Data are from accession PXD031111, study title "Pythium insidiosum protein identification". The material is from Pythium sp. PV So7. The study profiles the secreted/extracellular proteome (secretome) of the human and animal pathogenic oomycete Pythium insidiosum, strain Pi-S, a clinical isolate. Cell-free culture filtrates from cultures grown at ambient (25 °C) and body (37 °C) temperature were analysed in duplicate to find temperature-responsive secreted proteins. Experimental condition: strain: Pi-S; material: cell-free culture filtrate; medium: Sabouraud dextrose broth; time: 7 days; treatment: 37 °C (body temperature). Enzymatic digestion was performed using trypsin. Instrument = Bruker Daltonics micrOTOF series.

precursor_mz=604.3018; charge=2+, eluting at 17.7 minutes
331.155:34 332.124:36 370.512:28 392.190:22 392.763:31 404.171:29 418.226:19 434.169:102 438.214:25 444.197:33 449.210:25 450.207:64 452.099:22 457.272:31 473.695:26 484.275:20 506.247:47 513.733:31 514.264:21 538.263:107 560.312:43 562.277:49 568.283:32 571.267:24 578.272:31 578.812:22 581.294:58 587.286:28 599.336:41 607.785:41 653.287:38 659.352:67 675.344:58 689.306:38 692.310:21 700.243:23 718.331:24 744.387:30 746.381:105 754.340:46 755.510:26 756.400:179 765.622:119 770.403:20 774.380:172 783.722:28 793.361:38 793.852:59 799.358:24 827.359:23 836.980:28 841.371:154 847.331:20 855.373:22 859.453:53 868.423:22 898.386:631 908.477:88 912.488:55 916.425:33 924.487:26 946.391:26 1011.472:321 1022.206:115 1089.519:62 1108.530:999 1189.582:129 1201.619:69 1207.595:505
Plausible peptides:
1) VPIGSTDFSER 0.99
Mods: none
Calculated mass: 1206.5881 Da
Error: +0.8 ppm
Share of listed intensity explained: 51%
Observed mass: 1206.589 Da
Order not shown by the fragments: F8-R11
Ions assigned: y9++ 506.247, y4 538.263, y5 653.287, y6 754.340, y7 841.371, y8 898.386, y9 1011.472, y10 1108.530, prec 1207.595